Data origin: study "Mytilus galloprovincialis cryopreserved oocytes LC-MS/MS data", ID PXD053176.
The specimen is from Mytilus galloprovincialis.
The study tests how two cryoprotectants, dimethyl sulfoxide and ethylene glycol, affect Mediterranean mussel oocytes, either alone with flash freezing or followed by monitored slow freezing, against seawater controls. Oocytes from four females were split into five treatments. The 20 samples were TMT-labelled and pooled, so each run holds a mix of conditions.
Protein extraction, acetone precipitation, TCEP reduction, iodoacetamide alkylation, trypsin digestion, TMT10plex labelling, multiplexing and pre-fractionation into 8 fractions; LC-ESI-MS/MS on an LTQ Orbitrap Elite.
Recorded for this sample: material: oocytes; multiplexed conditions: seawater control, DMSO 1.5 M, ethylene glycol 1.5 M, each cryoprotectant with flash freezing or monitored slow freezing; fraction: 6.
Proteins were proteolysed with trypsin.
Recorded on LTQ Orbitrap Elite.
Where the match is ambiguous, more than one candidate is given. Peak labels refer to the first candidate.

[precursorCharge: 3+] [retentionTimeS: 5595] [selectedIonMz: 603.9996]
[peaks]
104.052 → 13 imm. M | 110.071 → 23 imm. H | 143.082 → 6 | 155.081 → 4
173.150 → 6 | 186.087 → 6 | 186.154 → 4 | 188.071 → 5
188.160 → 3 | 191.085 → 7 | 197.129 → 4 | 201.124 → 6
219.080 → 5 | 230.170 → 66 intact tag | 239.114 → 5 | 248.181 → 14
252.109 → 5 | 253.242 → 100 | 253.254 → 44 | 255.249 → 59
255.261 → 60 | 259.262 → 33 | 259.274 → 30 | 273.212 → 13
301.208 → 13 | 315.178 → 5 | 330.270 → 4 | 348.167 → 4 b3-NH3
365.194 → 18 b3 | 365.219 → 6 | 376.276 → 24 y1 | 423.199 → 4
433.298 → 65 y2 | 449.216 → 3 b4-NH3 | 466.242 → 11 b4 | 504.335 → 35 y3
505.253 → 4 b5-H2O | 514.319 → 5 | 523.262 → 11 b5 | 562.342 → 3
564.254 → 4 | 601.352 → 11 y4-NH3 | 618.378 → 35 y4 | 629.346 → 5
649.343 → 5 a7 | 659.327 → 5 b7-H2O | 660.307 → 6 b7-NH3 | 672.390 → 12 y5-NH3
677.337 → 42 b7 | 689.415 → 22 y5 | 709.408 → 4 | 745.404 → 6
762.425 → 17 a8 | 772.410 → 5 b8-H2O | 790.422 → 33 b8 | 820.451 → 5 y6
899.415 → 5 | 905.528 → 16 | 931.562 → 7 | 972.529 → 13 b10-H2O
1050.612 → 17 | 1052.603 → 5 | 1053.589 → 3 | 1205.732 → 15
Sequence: LNHTGPGILSMANAGK[+229.1629]
Estimated probability: 0.99
Calculated mass: 1808.9770 Da; Error: -0.0 ppm; Matched intensity: 47%; Bonds covered: 11 of 15; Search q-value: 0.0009; Source protein: Peptidyl-prolyl cis-trans isomerase (MGAL_10B026660, A0A8B6BIH5); Residues: 104-119; Neutral mass: 1808.977 Da; Stretches of unproven order: L1-H3, P6-G7, L9-S10